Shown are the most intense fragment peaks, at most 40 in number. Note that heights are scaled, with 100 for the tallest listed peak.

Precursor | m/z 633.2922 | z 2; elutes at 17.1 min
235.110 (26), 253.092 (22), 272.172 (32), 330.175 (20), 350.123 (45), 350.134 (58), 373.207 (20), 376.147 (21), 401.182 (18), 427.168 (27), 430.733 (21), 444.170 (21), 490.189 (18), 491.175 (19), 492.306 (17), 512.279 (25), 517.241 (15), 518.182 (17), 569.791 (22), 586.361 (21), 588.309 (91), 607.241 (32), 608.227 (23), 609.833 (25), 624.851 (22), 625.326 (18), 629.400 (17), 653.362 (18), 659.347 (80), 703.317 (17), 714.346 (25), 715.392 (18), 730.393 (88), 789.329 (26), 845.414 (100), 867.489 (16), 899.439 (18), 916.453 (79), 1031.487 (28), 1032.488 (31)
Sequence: AYDADAAQSTPR
Confidence in the match: 99%
PTMs: none; Formula: C52H80N16O21; Mass error: +1.1 ppm; Bond coverage: 7 of 11; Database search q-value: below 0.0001; Protein's organism: Caulobacter vibrioides; Measured neutral mass: 1264.570 Da
What each peak is: 235.11 -> b_2 | 272.17 -> y_2 | 330.18 -> y_6++ | 350.13 -> b_3 | 518.18 -> b_5-H2O | 588.31 -> y_5 | 607.24 -> b_6 | 659.35 -> y_6 | 730.39 -> y_7 | 845.41 -> y_8 | 899.44 -> y_9-NH3 | 916.45 -> y_9 | 1031.49 -> y_10 | 1032.49 -> y_10 13C

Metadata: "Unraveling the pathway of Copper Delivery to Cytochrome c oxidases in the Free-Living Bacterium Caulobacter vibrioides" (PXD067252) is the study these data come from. This one is from Caulobacter vibrioides NA1000. Recorded for this sample: strain: NA1000; material: whole cells. Digest: trypsin. Instrument used: timsTOF Pro.